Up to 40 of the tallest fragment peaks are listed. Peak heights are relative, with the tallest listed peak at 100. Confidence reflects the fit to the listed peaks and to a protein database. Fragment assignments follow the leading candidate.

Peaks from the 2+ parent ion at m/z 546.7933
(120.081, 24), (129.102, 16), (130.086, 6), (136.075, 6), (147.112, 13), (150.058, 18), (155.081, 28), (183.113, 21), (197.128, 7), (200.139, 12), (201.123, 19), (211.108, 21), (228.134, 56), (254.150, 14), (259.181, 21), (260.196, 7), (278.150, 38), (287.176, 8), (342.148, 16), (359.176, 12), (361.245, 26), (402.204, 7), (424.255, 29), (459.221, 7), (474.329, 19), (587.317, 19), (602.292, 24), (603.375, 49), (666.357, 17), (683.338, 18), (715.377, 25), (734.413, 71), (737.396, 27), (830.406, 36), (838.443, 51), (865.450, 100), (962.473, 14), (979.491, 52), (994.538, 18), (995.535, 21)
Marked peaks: 147.112 y1, 260.196 y2, 361.245 y3, 474.329 y4, 603.375 y5, 734.413 y6, 865.450 y7, 979.491 y8, 228.134 b2, 359.176 b3, 129.102 y1-H2O, 130.086 y1-NH3, 962.473 y8-NH3, 211.108 b2-NH3, 342.148 b3-NH3, 200.139 a2
Best candidate: LNMMEITLK
Chance of being right: 0.99
Mods: none
Molecular formula: C47H85N11O14S2
Theoretical neutral mass: 1091.5719 Da
Precursor mass error: +0.1 ppm
Explained intensity: 49%
Bond coverage: 8 of 8
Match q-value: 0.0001
Precursor neutral mass: 1091.572 Da

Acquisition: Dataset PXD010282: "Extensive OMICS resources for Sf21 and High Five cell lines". Organisms in this study: Spodoptera frugiperda and Trichoplusia ni. Conditions of this sample: strain: High Five; material: cells; extract: tryptic peptides, high pH reversed-phase prefractionated; method: MaxQuant Andromeda peak list, HCD FTMS. Protease: trypsin. The software merged each recognised isotope cluster into one peak at charge 1.